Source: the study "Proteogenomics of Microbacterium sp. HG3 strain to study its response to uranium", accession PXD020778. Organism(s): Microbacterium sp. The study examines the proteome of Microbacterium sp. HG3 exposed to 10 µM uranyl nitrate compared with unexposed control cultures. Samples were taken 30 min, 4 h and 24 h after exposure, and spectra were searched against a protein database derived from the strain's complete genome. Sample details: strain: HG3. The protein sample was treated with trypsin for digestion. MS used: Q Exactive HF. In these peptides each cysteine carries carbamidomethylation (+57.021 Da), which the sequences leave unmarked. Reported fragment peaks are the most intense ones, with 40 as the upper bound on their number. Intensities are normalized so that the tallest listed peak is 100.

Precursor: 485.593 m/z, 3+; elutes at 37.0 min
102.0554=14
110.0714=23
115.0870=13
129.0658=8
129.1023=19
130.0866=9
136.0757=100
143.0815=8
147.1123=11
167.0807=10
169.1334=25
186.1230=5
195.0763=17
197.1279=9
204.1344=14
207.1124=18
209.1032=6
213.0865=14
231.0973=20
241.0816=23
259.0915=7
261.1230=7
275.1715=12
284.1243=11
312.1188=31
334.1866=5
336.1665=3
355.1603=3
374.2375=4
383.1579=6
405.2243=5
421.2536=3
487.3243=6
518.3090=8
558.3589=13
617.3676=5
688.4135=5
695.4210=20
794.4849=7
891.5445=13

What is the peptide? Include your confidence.
EEAAYPVHALVAGK, near certain

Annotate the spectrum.
y1	147.1123
y2	204.1344
y3	275.1715
y4	374.2375
y5	487.3243
y6	558.3589
y7	695.4210
y8	794.4849
y9	891.5445
b2	259.0915
y1-H2O	129.1023
y1-NH3	130.0866
y2-H2O	186.1230
b2-H2O	241.0816
b3-H2O	312.1188
b4-H2O	383.1579
a1	102.0554
a2	231.0973
internal-AA-CO	115.0870
internal-AG	129.0658
internal-AA	143.0815
internal-PV-CO	169.1334
internal-PV	197.1279
internal-HA	209.1032
internal-YP	261.1230
internal-PVH	334.1866
internal-PVHA	405.2243
internal-VHAL	421.2536
internal-PVHAL	518.3090
imm H	110.0714
imm Y	136.0757

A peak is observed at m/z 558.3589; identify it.
m/z 558.3589 corresponds to y6, i.e. the last 6 residues (ALVAGK), charge 1+.

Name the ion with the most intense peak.
m/z 136.0757, ion imm Y, the immonium ion of tyrosine.